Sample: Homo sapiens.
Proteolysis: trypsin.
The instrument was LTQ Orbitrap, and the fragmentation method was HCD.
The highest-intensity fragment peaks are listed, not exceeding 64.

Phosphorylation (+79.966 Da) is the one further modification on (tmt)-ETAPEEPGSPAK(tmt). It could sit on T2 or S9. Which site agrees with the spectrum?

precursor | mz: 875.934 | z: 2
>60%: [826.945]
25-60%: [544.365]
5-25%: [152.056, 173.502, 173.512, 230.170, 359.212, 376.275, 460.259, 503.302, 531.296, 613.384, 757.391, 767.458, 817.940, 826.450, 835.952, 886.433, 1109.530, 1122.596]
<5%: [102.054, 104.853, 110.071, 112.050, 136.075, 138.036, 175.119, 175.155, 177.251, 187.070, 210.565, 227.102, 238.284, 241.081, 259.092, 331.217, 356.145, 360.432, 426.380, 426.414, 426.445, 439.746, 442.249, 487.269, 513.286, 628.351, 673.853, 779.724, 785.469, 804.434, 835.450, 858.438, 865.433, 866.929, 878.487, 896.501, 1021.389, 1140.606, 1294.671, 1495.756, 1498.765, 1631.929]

The ions b2+ at 460.259, b3+ at 531.296 and b6+ at 886.433 fit S9 and not T2. Localized to S9: (tmt)-ETAPEEPGS(ph)PAK(tmt).

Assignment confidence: 99%
Marked peaks:
mz,ion
376.275,y1+
544.365,y3+
865.433,y6+
359.212,b1+
460.259,b2+
531.296,b3+
628.351,b4+
757.391,b5+
886.433,b6+
613.384,y4-H3PO4+
767.458,y6-H3PO4+
896.501,y7-H3PO4+
1122.596,y9-H3PO4+
1294.671,y11-H3PO4+
442.249,b2-H2O+
513.286,b3-H2O+
1109.530,b9-H3PO4+
331.217,a1+
503.302,a3+
858.438,a6+
826.945,precursor-H3PO4++
866.929,precursor-H2O++
227.102,int. PE
241.081,int. EE-H2O
259.092,int. EE
356.145,int. PEE
102.054,Imm-E
230.170,intact tag